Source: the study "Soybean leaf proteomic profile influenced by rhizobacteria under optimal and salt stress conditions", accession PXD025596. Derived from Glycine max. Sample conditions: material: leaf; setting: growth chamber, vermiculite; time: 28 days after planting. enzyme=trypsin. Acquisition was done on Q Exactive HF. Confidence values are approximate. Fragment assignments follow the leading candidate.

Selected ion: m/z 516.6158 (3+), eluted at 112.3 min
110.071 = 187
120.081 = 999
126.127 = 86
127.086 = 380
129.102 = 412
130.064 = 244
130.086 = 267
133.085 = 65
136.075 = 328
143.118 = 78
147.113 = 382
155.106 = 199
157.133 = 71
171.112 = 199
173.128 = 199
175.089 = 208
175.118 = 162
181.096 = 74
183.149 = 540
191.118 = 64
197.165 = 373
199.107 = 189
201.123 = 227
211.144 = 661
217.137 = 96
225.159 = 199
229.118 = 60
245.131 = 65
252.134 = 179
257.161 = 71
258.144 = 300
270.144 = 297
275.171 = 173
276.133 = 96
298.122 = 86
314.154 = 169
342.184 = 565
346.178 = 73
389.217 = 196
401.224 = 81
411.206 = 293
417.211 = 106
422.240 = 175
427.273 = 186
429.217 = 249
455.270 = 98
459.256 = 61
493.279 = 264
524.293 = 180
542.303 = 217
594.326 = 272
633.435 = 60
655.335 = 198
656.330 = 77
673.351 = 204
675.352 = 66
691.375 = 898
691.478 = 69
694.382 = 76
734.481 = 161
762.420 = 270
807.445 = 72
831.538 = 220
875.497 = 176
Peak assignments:
imm F: 120.081
y6: 691.375
internal-PI: 211.144
internal-MPI: 342.184
internal-PI-CO: 183.149
y1-H2O: 129.102
y1: 147.113
y2-NH3: 258.144
internal-APT: 270.144
b4-H2O: 411.206
y5: 594.326
y7: 762.420
y1-NH3: 130.086
y4: 493.279
b4: 429.217
b2: 201.123
b5: 542.303
b6: 673.351
internal-PT-CO: 171.112
a2: 173.128
b6-H2O: 655.335
internal-PT: 199.107
b5-H2O: 524.293
internal-APT-H2O: 252.134
y8: 875.497
y3: 422.240
y2: 275.171
b3-H2O: 314.154
internal-PTAF: 417.211
internal-PIMI: 455.270
internal-IM-CO: 217.137
internal-FQ: 276.133
a4: 401.224
internal-PT-H2O: 181.096
y2-H2O: 257.161
internal-IM: 245.131
Best hit: ISMPIMIAPTAFQK 0.99
Elemental formula: C71H118N16O18S2
Mass error: +0.3 ppm
Bonds covered: 11 of 13
Neutral mass: 1546.826 Da